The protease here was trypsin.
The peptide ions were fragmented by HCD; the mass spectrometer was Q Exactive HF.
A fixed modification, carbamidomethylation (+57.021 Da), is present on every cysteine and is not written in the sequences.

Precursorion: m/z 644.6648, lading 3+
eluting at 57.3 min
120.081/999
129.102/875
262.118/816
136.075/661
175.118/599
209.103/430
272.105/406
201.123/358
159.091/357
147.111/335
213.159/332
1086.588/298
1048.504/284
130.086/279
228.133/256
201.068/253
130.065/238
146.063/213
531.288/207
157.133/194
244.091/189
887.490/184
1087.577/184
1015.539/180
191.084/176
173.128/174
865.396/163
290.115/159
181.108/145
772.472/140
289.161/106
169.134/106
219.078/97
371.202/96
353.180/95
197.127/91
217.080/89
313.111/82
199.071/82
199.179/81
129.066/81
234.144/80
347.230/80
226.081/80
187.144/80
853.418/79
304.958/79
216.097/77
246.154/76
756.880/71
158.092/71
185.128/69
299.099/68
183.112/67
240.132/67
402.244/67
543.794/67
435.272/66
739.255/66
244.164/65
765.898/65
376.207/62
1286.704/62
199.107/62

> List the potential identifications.
MSALNESLAQDKLELNR - 99%

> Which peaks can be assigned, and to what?
175.12 y1 | 289.16 y2 | 402.24 y3 | 531.29 y4 | 772.47 y6 | 887.49 y7 | 1015.54 y8 | 1086.59 y9 | 543.79 y9²⁺ | 1286.70 y11 | 219.08 b2 | 290.12 b3 | 158.09 y1-NH3 | 201.07 b2-H2O | 272.11 b3-H2O | 756.88 b14-H2O²⁺ | 191.08 a2 | 262.12 a3

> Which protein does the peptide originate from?
Rootletin (Crocc, Q8CJ40), residues 742 to 758.

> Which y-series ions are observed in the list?
y1, y2, y3, y4, y6, y7, y8, y9 and y11.